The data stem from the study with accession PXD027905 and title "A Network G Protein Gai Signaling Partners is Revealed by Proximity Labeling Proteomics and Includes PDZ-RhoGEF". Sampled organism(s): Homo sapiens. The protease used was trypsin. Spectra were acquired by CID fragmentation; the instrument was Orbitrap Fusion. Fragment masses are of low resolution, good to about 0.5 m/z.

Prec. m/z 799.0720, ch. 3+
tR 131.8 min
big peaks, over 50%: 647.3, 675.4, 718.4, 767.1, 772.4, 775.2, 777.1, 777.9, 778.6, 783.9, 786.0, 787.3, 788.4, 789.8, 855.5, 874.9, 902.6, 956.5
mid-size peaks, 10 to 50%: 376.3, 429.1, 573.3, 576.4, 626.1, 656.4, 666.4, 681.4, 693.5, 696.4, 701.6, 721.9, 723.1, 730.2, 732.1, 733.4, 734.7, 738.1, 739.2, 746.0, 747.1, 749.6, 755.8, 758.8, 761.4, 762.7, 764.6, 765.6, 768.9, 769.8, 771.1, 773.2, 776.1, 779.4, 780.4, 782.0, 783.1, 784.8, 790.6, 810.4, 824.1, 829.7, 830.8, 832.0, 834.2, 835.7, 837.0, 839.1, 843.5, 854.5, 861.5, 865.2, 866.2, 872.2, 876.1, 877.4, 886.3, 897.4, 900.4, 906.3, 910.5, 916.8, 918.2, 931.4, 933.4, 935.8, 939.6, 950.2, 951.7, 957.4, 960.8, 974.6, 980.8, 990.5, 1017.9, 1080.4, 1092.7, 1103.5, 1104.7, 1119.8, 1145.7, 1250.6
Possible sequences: {"[+229.1629]-LSSSALNNEFFTHAAQSWR": 0.99}
Formula: C104[13C]4H160N29[15N]O32 | Calculated monoisotopic mass: 2394.1919 Da | Error: +0.9 ppm | Intensity explained: 26% | Cleavages seen: 12 of 18 | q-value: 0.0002 | Protein: Polycomb group protein ASXL1 (ASXL1, Q8IXJ9) | Protein's organism: Homo sapiens | Order taken from the database: L1-A5, N8-E9, W18-R19
Peaks accounted for: b9++ = 573.3; y4+ or a4+ = 576.4; y10++ = 626.1; y5+ = 647.3; b5+ = 675.4; y6+ = 718.4; b12++ = 771.1; b6+ = 788.4; y7+ = 855.5; b14++ = 874.9; b7+ = 902.6; b15++ = 910.5; y8+ = 956.5; y8+ isotope = 957.4; b16++ = 974.6; b17++ = 1017.9; y9+ = 1103.5; b9+ = 1145.7; y10+ = 1250.6